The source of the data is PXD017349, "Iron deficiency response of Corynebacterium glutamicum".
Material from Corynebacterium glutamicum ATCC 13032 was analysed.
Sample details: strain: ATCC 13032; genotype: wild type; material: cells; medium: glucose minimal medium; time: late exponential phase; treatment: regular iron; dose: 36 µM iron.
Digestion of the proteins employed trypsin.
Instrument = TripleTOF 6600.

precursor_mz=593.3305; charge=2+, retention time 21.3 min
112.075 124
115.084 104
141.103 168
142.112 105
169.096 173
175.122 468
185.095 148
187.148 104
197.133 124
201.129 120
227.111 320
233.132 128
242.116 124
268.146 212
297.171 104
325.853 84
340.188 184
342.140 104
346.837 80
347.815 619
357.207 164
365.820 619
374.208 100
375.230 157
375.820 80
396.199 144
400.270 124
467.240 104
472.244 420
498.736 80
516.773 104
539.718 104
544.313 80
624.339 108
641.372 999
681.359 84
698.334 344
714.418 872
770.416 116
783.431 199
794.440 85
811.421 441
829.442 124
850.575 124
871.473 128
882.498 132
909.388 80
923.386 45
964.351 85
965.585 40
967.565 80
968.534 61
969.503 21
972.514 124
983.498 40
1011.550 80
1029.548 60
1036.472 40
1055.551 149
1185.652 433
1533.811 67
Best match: ISRDPELVTR
ID confidence: 99%
Molecular formula: C50H88N16O17
Calculated mass: 1184.6513 Da
Bonds covered: 5 of 9
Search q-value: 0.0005
From protein: DoxX family protein (Cgl1374, Q8NQQ2)
Organism: Corynebacterium glutamicum
Neutral mass: 1184.646 Da
Residues whose order the peaks leave open: I1-R3, P5-E6, V8-T9
Interpreted peaks:
mz,ion
175.12,y1
375.23,y3
472.24,b4
698.33,b6
714.42,y6
783.43,a7
811.42,b7
829.44,y7
968.53,y8-NH3
1011.55,b9
1055.55,y9-NH3
1185.65,prec